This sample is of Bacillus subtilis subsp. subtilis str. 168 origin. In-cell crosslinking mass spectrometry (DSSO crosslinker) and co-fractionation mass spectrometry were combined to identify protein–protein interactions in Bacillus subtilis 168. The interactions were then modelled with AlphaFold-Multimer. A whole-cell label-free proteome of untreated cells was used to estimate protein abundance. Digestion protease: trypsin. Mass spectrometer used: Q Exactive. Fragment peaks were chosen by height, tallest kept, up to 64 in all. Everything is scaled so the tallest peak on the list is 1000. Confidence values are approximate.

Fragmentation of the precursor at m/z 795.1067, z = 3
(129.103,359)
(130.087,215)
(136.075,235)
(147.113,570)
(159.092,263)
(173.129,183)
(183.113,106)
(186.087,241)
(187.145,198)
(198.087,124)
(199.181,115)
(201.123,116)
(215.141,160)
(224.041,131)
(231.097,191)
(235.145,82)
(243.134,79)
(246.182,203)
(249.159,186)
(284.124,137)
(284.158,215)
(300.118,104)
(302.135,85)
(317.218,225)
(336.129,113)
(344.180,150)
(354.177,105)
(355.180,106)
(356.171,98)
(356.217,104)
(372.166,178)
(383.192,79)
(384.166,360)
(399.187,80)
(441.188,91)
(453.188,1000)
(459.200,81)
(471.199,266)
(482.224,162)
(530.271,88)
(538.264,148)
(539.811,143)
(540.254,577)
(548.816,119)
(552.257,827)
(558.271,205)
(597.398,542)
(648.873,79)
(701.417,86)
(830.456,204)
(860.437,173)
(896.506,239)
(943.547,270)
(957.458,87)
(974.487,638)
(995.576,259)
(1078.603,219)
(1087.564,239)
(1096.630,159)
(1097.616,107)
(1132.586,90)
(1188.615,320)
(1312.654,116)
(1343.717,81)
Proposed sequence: KLLEIPSDVTVTLNDNNTVAVK
Assignment confidence: 99%
Monoisotopic mass: 2382.3006 Da; Precursor error: -1.0 ppm; Share of listed intensity explained: 39%; Cleavages seen: 11 of 21; Protein: Large ribosomal subunit protein uL6 (rplF, P46898); Protein positions: 7-28; Taxon: Bacillus subtilis
Peak identities:
(129.103,359) y(1)-H2O
(130.087,215) y(1)-NH3
(136.075,235) ?
(147.113,570) y(1)
(159.092,263) ?
(173.129,183) ?
(183.113,106) ?
(186.087,241) ?
(187.145,198) ?
(198.087,124) ?
(199.181,115) ?
(201.123,116) ?
(215.141,160) ?
(224.041,131) ?
(231.097,191) ?
(235.145,82) ?
(243.134,79) ?
(246.182,203) y(2)
(249.159,186) ?
(284.124,137) internal SDV-H2O
(284.158,215) ?
(300.118,104) internal PSD
(302.135,85) internal SDV
(317.218,225) y(3)
(336.129,113) ?
(344.180,150) ?
(354.177,105) ?
(355.180,106) ?
(356.171,98) ?
(356.217,104) internal LLE
(372.166,178) ?
(383.192,79) ?
(384.166,360) ?
(399.187,80) internal PSDV
(441.188,91) ?
(453.188,1000) ?
(459.200,81) ?
(471.199,266) ?
(482.224,162) ?
(530.271,88) ?
(538.264,148) ?
(539.811,143) b(10)-H2O(2+)
(540.254,577) ?
(548.816,119) b(10)(2+)
(552.257,827) ?
(558.271,205) ?
(597.398,542) b(5)
(648.873,79) b(12)(2+)
(701.417,86) ?
(830.456,204) ?
(860.437,173) y(8)
(896.506,239) b(8)
(943.547,270) ?
(957.458,87) y(9)-NH3
(974.487,638) y(9)
(995.576,259) b(9)
(1078.603,219) b(10)-H2O
(1087.564,239) y(10)
(1096.630,159) b(10)
(1097.616,107) ?
(1132.586,90) ?
(1188.615,320) y(11)
(1312.654,116) ?
(1343.717,81) ?